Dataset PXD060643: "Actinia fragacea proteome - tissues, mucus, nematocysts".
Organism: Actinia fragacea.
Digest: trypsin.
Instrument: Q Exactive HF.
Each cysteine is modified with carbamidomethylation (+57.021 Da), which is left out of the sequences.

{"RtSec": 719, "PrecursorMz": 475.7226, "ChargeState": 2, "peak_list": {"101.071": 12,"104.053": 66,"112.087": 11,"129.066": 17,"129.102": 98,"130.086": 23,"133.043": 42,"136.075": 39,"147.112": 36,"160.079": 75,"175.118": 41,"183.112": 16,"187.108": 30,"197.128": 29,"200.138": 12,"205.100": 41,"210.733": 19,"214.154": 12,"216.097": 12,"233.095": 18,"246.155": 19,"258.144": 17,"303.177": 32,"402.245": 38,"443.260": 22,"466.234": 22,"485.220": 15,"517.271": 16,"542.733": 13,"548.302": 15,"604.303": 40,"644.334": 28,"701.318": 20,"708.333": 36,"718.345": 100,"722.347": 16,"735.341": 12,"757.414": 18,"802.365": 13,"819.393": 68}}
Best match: MTNSDLNR (prob. 99%)
Modified residues: none
Theoretical neutral mass: 949.4287 Da
Precursor error: +2.0 ppm
Intensity explained: 39%
Bond coverage: 6 of 7
Measured neutral mass: 949.431 Da
Peptide ends: one end was not made by the enzyme
Fragment matches: 718.35 [y6] | 819.39 [y7] | 104.05 [immonium M] | 205.10 [a2] | 175.12 [y1] | 604.30 [y5] | 402.25 [y3] | 701.32 [y6-NH3] | 233.10 [b2] | 517.27 [y4] | 802.37 [y7-NH3] | 112.09 [immonium R-NH3]